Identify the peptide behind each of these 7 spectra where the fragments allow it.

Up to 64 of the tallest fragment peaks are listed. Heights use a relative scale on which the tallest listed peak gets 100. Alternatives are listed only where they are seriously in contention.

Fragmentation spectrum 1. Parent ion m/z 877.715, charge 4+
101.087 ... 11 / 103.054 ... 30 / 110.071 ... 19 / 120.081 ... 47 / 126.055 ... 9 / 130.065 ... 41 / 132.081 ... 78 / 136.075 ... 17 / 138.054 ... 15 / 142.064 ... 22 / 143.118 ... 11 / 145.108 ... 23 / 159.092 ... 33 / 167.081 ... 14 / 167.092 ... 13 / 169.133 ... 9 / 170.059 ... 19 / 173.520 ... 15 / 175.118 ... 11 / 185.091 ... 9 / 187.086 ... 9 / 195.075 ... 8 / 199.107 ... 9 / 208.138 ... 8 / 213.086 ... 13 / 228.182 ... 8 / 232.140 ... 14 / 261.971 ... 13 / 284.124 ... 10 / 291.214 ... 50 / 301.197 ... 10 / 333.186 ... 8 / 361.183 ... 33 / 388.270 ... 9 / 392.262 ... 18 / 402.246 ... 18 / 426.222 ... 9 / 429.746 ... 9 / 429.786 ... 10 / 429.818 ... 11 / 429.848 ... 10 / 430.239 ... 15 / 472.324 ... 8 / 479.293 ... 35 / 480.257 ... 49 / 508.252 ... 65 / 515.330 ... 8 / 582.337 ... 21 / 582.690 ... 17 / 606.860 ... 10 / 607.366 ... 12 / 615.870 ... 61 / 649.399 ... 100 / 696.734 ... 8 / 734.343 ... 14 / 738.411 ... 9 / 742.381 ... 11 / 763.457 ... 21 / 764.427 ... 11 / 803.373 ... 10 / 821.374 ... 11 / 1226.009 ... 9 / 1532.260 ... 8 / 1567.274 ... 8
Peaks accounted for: 291.214 [y1 +K[+144.1021]]; 392.262 [y2 +T]; 479.293 [y3 +S]; 649.399 [y5 +GI]; 764.427 [y6 +N[+0.9840]]; 615.870 [y9^2+ +PPK[+144.1021]]; 696.734 [y15^3+]; 232.140 [b1 +[+144.1021]-S]; 361.183 [b2 +E]; 508.252 [b3 +F]; 734.343 [b5 +PE]; 821.374 [b6 +S]; 606.860 [y9-H2O^2+]; 803.373 [b6-H2O]; 333.186 [a2]; 480.257 [a3]; 402.246 [K[+144.1021]E internal]; 515.330 [LK[+144.1021]E internal]; 582.337 [PPK[+144.1021]N[+0.9840] internal]; 120.081 [immonium F]; 159.092 [immonium W]; 145.108 [whole tag]; 607.366 [y9-H2O^2+ isotope]
Top candidate: [+144.1021]-SEFPESWLWNVEDLK[+144.1021]EPPK[+144.1021]N[+0.9840]GISTK[+144.1021]
Estimated confidence: near certain, 99%
Modified residues: an iTRAQ 4-plex tag on the N-terminus, an iTRAQ 4-plex tag on K15, an iTRAQ 4-plex tag on K19, deamidation on N20 and an iTRAQ 4-plex tag on K25
Bonds covered: 12 of 24
Protein's organism: Homo sapiens

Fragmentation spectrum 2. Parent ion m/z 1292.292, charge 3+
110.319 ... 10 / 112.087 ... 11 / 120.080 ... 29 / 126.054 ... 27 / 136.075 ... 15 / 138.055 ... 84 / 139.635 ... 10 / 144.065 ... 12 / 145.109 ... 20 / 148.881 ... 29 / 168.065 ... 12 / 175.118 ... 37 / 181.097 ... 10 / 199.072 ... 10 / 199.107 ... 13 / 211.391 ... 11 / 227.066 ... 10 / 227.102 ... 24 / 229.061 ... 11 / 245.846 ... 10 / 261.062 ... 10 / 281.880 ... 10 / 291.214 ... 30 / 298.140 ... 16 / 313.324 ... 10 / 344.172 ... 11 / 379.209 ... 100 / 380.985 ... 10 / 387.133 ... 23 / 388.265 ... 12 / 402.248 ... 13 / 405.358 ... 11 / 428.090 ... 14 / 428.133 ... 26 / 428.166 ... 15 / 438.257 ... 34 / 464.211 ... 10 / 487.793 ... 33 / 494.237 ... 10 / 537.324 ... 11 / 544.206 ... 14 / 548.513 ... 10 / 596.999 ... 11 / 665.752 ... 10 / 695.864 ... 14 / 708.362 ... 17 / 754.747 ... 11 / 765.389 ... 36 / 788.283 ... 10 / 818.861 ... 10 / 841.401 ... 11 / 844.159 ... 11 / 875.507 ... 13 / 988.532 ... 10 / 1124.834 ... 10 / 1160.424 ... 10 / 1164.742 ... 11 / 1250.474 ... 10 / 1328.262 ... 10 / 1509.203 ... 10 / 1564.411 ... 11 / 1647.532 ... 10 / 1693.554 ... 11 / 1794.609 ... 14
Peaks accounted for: 175.118 [y1 +R]; 379.209 [y3 +GF]; 494.237 [y4 +D]; 708.362 [y6 +TL]; 765.389 [y7 +G]; 875.507 [b5]; 438.257 [b5^2+]; 487.793 [b6^2+ +V]; 537.324 [b7^2+ +V]; 298.140 [PEA internal]; 387.133 [C[+57.0215]PE internal]; 544.206 [PEAMD internal]; 112.087 [immonium R-NH3]; 120.080 [immonium F]; 145.109 [whole tag]
Top candidate: [+144.1021]-EVTK[+144.1021]EVVTSEDGSDC[+57.0215]PEAMDLGTLSGIGTLDGFR via the M+1 peak
Estimated confidence: toss-up, 60%
Runners-up: none of these (toss-up, 40%)

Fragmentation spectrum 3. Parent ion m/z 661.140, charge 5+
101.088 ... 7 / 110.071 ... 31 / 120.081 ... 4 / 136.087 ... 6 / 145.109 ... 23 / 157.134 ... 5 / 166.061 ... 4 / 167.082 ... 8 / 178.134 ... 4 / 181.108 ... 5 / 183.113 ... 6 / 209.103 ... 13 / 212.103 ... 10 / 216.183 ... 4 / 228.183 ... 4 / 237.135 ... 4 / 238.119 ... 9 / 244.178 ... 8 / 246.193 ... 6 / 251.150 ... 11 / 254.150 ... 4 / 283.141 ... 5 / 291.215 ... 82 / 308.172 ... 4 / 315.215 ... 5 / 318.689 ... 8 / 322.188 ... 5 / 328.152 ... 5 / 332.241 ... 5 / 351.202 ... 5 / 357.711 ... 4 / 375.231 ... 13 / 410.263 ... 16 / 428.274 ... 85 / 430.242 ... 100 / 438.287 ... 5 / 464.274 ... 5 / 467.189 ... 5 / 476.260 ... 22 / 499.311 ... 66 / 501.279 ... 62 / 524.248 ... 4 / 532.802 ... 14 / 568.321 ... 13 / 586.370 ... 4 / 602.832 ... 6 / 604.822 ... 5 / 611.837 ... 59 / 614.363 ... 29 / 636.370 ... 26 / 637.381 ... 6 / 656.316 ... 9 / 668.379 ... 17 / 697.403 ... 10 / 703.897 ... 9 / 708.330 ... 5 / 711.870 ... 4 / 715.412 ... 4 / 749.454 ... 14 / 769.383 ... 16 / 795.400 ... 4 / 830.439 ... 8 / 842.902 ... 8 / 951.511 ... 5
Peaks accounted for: 291.215 [y1 +K[+144.1021]]; 428.274 [y2 +H]; 499.311 [y3 +A]; 636.370 [y4 +H]; 318.689 [y4^2+]; 749.454 [y5 +L]; 375.231 [y5^2+]; 951.511 [y7 +SD]; 476.260 [y7^2+]; 532.802 [y8^2+ +L]; 568.321 [y9^2+ +A]; 611.837 [y10^2+ +S]; 668.379 [y11^2+ +L]; 703.897 [y12^2+ +A]; 244.178 [b1 +[+144.1021]-V]; 315.215 [b2 +A]; 430.242 [b3 +D]; 501.279 [b4 +A]; 614.363 [b5 +L]; 715.412 [b6 +T]; 830.439 [b7 +N[+0.9840]]; 604.822 [b11^2+]; 711.870 [b13^2+ +VD]; 769.383 [b14^2+ +D]; 842.902 [b15^2+ +M[+15.9949]]; 410.263 [y2-H2O]; 602.832 [y10-H2O^2+]; 697.403 [b6-H2O]; 216.183 [a1]; 586.370 [a5]; 181.108 [AH-CO internal]; 209.103 [AH internal]; 212.103 [PN internal]; 237.135 [HV internal]; 251.150 [LH internal]; 283.141 [PNA internal]; 308.172 [VAH internal]; 322.188 [LHA internal]; 467.189 [HVDD internal]; 110.071 [immonium H]; 145.109 [whole tag]
Top candidate: [+144.1021]-VADALTN[+0.9840]AVAHVDDM[+15.9949]PNALSALSDLHAHK[+144.1021]
Estimated confidence: very likely, 90%
Runners-up: [+144.1021]-VADALTN[+0.9840]AVAHVDDMP[+15.9949]NALSALSDLHAHK[+144.1021] (long shot, 10%)
The peaks do not settle the modification site.
Modified residues: an iTRAQ 4-plex tag on the N-terminus, deamidation on N7, oxidation on M15 and an iTRAQ 4-plex tag on K29
Bonds covered: 22 of 28
Protein's organism: Homo sapiens

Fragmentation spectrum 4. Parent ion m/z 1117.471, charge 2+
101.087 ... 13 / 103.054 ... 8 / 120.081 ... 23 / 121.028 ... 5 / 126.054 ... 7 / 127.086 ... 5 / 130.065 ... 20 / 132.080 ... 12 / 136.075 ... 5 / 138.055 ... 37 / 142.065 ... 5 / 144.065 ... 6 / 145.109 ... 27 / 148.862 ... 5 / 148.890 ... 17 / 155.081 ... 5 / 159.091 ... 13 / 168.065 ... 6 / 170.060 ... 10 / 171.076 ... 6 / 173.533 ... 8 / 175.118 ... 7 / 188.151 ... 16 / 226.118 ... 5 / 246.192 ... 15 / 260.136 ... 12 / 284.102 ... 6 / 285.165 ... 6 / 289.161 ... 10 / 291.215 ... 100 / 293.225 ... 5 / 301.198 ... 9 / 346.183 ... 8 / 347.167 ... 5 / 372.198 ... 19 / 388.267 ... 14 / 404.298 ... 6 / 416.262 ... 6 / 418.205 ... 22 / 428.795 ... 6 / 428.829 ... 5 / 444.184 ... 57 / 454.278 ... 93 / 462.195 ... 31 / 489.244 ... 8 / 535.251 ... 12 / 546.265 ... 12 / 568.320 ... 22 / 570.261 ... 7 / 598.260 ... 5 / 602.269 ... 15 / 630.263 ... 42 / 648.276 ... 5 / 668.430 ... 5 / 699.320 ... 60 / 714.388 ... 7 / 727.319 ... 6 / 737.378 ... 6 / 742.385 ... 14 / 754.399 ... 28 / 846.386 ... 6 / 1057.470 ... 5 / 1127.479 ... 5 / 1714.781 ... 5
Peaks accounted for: nothing assigned
Top candidate: no confident match

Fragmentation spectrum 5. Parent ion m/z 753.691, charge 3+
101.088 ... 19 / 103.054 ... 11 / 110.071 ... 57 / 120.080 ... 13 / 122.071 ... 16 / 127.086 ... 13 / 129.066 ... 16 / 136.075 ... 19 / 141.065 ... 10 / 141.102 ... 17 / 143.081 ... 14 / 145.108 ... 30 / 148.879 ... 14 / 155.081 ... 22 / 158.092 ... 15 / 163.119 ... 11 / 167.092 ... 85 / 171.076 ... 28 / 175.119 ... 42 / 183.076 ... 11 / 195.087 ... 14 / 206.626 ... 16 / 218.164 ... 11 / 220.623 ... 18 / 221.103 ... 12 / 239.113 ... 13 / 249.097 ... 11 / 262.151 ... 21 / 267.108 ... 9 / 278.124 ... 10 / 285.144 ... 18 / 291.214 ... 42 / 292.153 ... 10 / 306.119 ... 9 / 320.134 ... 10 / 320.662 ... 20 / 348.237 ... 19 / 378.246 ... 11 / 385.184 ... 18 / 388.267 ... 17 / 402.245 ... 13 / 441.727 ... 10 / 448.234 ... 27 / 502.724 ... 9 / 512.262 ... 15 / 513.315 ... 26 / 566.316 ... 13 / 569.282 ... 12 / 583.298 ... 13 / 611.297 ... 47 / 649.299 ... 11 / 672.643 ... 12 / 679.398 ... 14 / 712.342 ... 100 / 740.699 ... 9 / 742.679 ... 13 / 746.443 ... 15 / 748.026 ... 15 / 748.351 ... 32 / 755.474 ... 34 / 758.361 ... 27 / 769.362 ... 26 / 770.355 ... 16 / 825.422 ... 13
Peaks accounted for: 175.119 [y1 +R]; 448.234 [y3 +C[+57.0215]I]; 611.297 [y4 +Y]; 712.342 [y5 +T]; 220.623 [b2^2+ +[+144.1021]-TH[+57.0215]]; 569.282 [b3 +E]; 285.144 [b3^2+]; 320.662 [b4^2+ +A]; 769.362 [b5 +E]; 385.184 [b5^2+]; 441.727 [b6^2+ +I]; 158.092 [y1-NH3]; 218.164 [a1]; 748.026 [precursor-NH3^3+]; 110.071 [immonium H]; 136.075 [immonium Y]; 145.108 [whole tag]
Top candidate: [+144.1021]-TH[+57.0215]EAEIVEGENHTYC[+57.0215]IR
Estimated confidence: toss-up, 55%
Runners-up: [+144.1021]-THEAE[+57.0215]IVEGENHTYC[+57.0215]IR (long shot, 10%); [+144.1021]-THE[+57.0215]AEIVEGENHTYC[+57.0215]IR (long shot, 5%); none of these (long shot, 30%)
The peaks do not settle the modification site.

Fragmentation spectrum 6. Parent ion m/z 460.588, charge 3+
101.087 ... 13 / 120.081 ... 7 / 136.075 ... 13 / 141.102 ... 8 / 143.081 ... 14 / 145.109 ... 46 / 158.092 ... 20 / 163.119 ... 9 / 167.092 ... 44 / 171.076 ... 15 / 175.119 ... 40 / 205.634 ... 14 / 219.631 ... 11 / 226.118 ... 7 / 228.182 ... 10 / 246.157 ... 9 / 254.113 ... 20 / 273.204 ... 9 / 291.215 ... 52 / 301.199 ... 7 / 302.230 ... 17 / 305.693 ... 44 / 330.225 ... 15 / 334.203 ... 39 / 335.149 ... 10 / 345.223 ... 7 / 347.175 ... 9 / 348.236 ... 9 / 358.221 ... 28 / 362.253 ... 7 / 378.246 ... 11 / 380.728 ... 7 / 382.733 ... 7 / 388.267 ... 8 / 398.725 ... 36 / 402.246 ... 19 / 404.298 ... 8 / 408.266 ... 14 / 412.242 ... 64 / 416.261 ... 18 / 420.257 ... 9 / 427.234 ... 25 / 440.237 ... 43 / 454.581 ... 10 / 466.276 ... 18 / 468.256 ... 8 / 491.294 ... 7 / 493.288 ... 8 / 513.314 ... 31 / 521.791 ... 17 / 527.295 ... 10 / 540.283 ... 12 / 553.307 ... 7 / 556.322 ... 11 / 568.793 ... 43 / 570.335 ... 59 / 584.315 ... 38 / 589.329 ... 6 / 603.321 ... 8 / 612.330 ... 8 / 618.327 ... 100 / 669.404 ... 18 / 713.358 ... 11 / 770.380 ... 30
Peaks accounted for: 175.119 [y1 +R]; 305.693 [y3^2+ +K[+144.1021]Y]; 398.725 [y5^2+ +AD]; 540.283 [y7^2+ +PE[+57.0215]]; 568.793 [y8^2+ +G]; 301.199 [b2 +[+144.1021]-VG]; 584.315 [b4 +PE[+57.0215]]; 770.380 [b6 +AD]; 521.791 [b7^2+ +K[+144.1021]]; 603.321 [b8^2+ +Y]; 158.092 [y1-NH3]; 273.204 [a2]; 556.322 [a4]; 454.581 [precursor-H2O^3+]; 136.075 [immonium Y]; 145.109 [whole tag]
Top candidate: [+144.1021]-VGPE[+57.0215]ADK[+144.1021]YR
Estimated confidence: toss-up, 45%
Runners-up: [+144.1021]-VGPEAD[+57.0215]K[+144.1021]YR (long shot, 15%); none of these (toss-up, 40%)
The peaks do not settle the modification site.

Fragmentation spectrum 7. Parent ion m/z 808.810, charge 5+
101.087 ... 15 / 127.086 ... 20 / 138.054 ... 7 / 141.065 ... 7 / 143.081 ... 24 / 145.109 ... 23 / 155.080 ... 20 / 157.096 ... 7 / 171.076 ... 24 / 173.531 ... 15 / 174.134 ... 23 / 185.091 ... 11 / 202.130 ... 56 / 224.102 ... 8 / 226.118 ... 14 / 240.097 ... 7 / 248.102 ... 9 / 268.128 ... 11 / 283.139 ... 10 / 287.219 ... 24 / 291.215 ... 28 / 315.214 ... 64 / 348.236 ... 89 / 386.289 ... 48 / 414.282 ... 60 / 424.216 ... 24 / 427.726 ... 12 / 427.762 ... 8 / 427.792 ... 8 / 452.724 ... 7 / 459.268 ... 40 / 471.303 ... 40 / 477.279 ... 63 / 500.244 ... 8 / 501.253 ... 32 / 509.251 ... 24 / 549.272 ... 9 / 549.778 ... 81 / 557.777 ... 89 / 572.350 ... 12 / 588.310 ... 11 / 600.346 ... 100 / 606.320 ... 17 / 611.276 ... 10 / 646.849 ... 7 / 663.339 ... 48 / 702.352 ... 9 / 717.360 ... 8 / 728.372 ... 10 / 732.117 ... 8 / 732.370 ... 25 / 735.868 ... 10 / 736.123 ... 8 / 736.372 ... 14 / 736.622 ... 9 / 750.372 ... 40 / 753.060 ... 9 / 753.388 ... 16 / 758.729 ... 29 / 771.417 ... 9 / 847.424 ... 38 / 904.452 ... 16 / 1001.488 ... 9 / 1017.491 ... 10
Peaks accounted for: 291.215 [y1 +K[+144.1021]]; 348.236 [y2 +G]; 477.279 [y3 +E]; 606.320 [y4 +E]; 663.339 [y5 +G]; 847.424 [y7 +P[+15.9949]A]; 424.216 [y7^2+]; 904.452 [y8 +G]; 452.724 [y8^2+]; 1017.491 [y9 +P[+15.9949]]; 509.251 [y9^2+]; 557.777 [y10^2+ +P]; 202.130 [b1 +[+144.1021]-G]; 459.268 [y3-H2O]; 588.310 [y4-H2O]; 717.360 [y6-NH3]; 500.244 [y9-H2O^2+]; 174.134 [a1]; 268.128 [P[+15.9949]GP internal]; 283.139 [QGP internal]; 702.352 [P[+15.9949]GSK[+144.1021]GD internal]; 145.109 [whole tag]
Top candidate: [+144.1021]-GNSGEP[+15.9949]GAP[+15.9949]GSK[+144.1021]GDTGAK[+144.1021]GEP[+15.9949]GPVGVQGPP[+15.9949]GP[+15.9949]AGEEGK[+144.1021]
Estimated confidence: long shot, 30%
Runners-up: none of these (likely, 70%)

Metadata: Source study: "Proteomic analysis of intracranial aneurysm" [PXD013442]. The sample derives from Homo sapiens. Sample details: material: brain vessel tissue; groups in itraq mix: control and three intracranial aneurysm subgroups (pooled). Proteolytic enzyme: trypsin. Spectra from LTQ Orbitrap, fragmentation method HCD.